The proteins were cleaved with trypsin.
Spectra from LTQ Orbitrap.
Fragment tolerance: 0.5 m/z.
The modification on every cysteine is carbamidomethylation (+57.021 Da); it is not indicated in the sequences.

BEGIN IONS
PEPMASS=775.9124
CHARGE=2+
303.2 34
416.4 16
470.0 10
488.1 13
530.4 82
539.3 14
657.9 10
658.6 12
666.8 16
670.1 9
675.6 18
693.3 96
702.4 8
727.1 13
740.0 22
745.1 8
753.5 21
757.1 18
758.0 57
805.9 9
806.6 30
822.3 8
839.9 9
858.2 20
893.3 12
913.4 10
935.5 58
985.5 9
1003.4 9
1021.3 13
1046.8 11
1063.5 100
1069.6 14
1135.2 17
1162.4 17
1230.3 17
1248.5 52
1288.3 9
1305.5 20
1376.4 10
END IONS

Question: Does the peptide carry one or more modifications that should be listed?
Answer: Nope.

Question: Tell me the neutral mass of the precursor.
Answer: 1549.810 Da, the result of (m/z minus 1.00728) times 2.

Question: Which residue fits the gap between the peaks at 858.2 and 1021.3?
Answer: Observed 163.1, residue mass 163.1, matched to tyrosine (Y).

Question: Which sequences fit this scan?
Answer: ISSTVQELYNIGAR (0.99)

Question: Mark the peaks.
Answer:
303.2 y3
416.4 y4
470.0 b5-H2O
488.1 b5
530.4 y5
666.8 y12-H2O++
693.3 y6
727.1 b7-H2O
745.1 b7
806.6 y7
858.2 b8
935.5 y8
1003.4 b9-H2O
1021.3 b9
1063.5 y9
1162.4 y10
1248.5 b11
1305.5 b12
1376.4 b13

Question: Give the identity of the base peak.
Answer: What appears at m/z 1063.5 is y9, namely the last 9 residues (QELYNIGAR), charge 1+.

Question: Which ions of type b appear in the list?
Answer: b5, b7, b8, b9, b11, b12 and b13.